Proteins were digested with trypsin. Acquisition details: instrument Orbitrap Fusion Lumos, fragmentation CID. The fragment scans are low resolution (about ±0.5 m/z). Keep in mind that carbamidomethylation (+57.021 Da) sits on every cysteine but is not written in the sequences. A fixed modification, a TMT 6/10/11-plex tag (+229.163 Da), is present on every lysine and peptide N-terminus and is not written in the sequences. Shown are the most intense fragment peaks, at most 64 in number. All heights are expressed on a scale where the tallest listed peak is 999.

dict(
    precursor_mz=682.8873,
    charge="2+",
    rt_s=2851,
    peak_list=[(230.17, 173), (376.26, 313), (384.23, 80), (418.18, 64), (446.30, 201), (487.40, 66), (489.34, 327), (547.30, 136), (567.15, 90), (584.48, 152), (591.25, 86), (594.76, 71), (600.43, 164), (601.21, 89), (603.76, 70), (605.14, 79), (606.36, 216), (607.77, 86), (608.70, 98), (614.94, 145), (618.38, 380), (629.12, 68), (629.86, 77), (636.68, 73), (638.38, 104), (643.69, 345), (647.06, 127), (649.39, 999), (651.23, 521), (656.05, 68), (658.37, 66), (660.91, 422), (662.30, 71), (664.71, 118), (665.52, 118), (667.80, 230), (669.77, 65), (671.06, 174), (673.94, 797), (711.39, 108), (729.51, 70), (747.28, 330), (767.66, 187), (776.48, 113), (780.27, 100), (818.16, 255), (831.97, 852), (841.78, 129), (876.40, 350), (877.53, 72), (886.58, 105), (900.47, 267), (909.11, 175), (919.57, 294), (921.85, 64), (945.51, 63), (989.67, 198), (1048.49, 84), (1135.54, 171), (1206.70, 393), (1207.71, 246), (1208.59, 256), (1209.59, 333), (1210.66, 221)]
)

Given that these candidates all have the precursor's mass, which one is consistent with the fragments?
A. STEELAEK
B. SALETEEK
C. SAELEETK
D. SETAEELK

D, that is, SETAEELK. The b and y ion matches total 6 for A, 4 for B, 5 for C and 11 for D.

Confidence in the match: 99%
Labelled peaks: y1 = 376.26, a2 = 418.18, b2 = 446.30, y2 = 489.34, b3 = 547.30, y3-H2O or b4-H2O = 600.43, y3 or b4 = 618.38, precursor-H2O(2+) = 673.94, y4 or b5 = 747.28, b6 = 876.40, b6 M+1 = 877.53, y6 = 919.57, b7 = 989.67, y7 = 1048.49